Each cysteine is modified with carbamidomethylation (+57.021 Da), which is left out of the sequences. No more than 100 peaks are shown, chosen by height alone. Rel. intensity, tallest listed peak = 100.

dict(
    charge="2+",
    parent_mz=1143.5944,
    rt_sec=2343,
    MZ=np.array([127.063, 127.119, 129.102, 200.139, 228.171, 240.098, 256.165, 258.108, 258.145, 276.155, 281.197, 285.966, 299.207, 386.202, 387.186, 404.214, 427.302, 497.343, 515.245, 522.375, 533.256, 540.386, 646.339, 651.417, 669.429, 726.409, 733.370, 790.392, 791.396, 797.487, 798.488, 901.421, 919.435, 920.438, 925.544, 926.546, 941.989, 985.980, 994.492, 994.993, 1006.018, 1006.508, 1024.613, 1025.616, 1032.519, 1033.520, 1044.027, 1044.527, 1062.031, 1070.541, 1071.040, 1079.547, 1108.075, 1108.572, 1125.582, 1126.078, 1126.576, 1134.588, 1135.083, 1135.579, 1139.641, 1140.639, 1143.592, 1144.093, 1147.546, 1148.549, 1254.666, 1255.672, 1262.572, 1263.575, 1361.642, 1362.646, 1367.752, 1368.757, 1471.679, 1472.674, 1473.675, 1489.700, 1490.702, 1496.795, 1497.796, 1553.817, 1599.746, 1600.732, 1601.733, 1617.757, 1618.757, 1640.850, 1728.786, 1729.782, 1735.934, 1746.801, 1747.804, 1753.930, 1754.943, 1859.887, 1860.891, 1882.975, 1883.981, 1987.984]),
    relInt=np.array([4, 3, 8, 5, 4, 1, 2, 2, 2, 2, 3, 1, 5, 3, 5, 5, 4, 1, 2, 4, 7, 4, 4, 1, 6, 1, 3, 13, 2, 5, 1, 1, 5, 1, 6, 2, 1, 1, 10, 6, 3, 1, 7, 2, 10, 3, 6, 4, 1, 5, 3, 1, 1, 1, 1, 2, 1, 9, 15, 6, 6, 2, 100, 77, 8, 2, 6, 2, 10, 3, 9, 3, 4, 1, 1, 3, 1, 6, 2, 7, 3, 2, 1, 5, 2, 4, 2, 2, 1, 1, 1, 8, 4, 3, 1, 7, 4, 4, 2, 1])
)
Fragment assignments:
129.102 y1-H2O
200.139 b2
228.171 internal-KV
240.098 internal-EQ-H2O
258.108 internal-EQ
258.145 y2-H2O
276.155 y2
281.197 b3-H2O
299.207 b3
386.202 y3-H2O
387.186 y3-NH3
404.214 y3
427.302 b4
515.245 y4-H2O
522.375 b5-H2O
533.256 y4
540.386 b5
646.339 y5
651.417 b6-H2O
669.429 b6
733.370 y6
790.392 y7
791.396 y7 13C
797.487 b7
798.488 b7 13C
901.421 y8-H2O
919.435 y8
920.438 y8 13C
925.544 b8
926.546 b8 13C
941.989 b17²⁺
985.980 y17-NH3²⁺
994.492 y17²⁺
994.993 y17²⁺ 13C
1006.018 b18²⁺
1024.613 b9
1025.616 b9 13C
1032.519 y9
1033.520 y9 13C
1044.027 y18²⁺
1044.527 y18²⁺ 13C
1062.031 b19-NH3²⁺
1070.541 b19²⁺
1071.040 b19²⁺ 13C
1108.075 y19²⁺
1108.572 y19²⁺ 13C
1134.588 parent-H2O²⁺
1135.083 parent-NH3²⁺
1135.579 parent-NH3²⁺ 13C
1139.641 b10
1140.639 b10 13C
1143.592 parent²⁺
1144.093 parent²⁺ 13C
1147.546 y10
1148.549 y10 13C
1254.666 b11
1255.672 b11 13C
1262.572 y11
1263.575 y11 13C
1361.642 y12
1362.646 y12 13C
1367.752 b12
1368.757 b12 13C
1471.679 y13-H2O
1472.674 y13-NH3
1473.675 y13-NH3 13C
1489.700 y13
1490.702 y13 13C
1496.795 b13
1497.796 b13 13C
1553.817 b14
1599.746 y14-H2O
1600.732 y14-NH3
1601.733 y14-NH3 13C
1617.757 y14
1618.757 y14 13C
1640.850 b15
1728.786 y15-H2O
1729.782 y15-H2O 13C
1735.934 b16-H2O
1746.801 y15
1747.804 y15 13C
1753.930 b16
1754.943 b16 13C
1859.887 y16
1860.891 y16 13C
1882.975 b17
1883.981 b17 13C
1987.984 y17
Leading candidate: AKVKLEQQVDDLEGSLEQEK
ID confidence: confident
Modifications: none
Calculated mass: 2285.1751 Da
Intensity explained: 96%
Cleavages seen: 19 of 19
Protein match: Myosin-7 (MYH7, P12883)
Species: Homo sapiens
Observed mass: 2285.174 Da
Stretches of unproven order: none

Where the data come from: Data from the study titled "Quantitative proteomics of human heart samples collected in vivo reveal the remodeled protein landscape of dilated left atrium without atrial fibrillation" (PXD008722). The sample was obtained from Homo sapiens. The proteins underwent trypsin digestion. Mass spectrometer Q Exactive, fragmentation HCD.